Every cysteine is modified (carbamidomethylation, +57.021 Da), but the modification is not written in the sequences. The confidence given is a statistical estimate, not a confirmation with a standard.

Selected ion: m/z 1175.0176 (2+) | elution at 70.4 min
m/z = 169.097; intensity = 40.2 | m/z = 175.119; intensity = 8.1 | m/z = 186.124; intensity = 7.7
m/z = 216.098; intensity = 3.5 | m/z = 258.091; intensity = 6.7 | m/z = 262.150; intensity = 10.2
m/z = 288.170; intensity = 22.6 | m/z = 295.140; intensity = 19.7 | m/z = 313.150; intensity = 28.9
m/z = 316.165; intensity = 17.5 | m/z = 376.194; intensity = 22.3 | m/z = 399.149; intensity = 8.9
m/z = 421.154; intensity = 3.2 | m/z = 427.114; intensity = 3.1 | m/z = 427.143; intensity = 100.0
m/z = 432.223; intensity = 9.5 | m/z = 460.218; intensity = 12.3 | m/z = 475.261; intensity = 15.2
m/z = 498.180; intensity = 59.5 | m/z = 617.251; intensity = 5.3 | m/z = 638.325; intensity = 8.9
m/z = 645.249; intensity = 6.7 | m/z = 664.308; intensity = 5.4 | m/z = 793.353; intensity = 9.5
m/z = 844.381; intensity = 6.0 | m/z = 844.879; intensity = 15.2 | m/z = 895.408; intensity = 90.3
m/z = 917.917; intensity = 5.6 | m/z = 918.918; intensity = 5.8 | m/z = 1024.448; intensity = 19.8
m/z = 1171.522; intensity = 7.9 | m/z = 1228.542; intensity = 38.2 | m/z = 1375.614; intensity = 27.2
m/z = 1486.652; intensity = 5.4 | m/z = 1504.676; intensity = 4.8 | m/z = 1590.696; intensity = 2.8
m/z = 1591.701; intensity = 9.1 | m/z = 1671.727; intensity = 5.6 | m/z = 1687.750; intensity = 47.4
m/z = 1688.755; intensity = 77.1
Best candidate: CWPAFPSQFGFEPCYVNSR
Confidence in the match: 99%
Modifications: only the fixed ones; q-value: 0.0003; Measured neutral mass: 2348.021 Da; Order not fixed by the main ion series: C1-A4, S7-Q8, P13-C14
Identified fragments: 175.119 is y1, 262.150 is y2, 295.140 is PSQ-H2O internal, 313.150 is PSQ internal, 316.165 is PAF internal, 376.194 is y3, 421.154 is PCY internal, 460.218 is FPSQ internal, 475.261 is y4, 638.325 is y5, 664.308 is PSQFGF internal, 844.381 is y14^2, 895.408 is y7, 917.917 is y15^2, 1024.448 is y8, 1171.522 is y9, 1228.542 is y10, 1375.614 is y11, 1486.652 is y12-NH3, 1590.696 is y13, 1687.750 is y14, 1688.755 is y14 isotope

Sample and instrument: Peptides were generated by digestion with trypsin. Fragmentation was carried out by HCD, with Q Exactive as the instrument.